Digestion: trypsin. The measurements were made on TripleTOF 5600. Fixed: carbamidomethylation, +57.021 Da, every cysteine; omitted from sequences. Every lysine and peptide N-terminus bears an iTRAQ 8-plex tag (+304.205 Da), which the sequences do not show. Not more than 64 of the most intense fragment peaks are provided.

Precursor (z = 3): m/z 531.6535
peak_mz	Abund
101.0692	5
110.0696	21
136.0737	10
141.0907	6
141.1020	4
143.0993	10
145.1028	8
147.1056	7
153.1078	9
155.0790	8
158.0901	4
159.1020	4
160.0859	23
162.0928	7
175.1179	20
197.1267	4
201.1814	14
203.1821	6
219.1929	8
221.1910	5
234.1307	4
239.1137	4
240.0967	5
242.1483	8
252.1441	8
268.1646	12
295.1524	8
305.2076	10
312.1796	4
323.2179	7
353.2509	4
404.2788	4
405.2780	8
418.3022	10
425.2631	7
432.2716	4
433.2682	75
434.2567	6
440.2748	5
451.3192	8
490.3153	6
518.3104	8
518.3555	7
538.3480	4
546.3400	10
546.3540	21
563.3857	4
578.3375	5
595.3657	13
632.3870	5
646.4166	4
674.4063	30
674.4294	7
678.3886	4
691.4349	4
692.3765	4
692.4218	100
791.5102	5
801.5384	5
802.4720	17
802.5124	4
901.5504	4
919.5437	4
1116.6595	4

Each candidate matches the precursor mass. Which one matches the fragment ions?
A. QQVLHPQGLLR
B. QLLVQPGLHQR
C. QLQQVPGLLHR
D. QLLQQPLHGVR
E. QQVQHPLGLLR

QLQQVPGLLHR, labeled C. Compare the matched b and y ions: 2 for A, 3 for B, 12 for C, 3 for D and 2 for E.

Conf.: 0.99
Fragment annotation:
m/z 692.4218: y6
m/z 433.2682: b1
m/z 674.4063: b3
m/z 110.0696: imm H
m/z 546.3540: b2
m/z 175.1179: y1
m/z 802.4720: b4
m/z 595.3657: y5
m/z 268.1646: internal-PGL
m/z 405.2780: a1
m/z 295.1524: y2-NH3
m/z 518.3104: internal-PGLLH
m/z 242.1483: internal-LQ
m/z 518.3555: a2
m/z 425.2631: y3
m/z 101.0692: imm Q
m/z 578.3375: y5-NH3
m/z 312.1796: y2
m/z 538.3480: y4
m/z 197.1267: internal-VP
m/z 646.4166: a3
m/z 919.5437: y8
m/z 901.5504: b5
m/z 158.0901: y1-NH3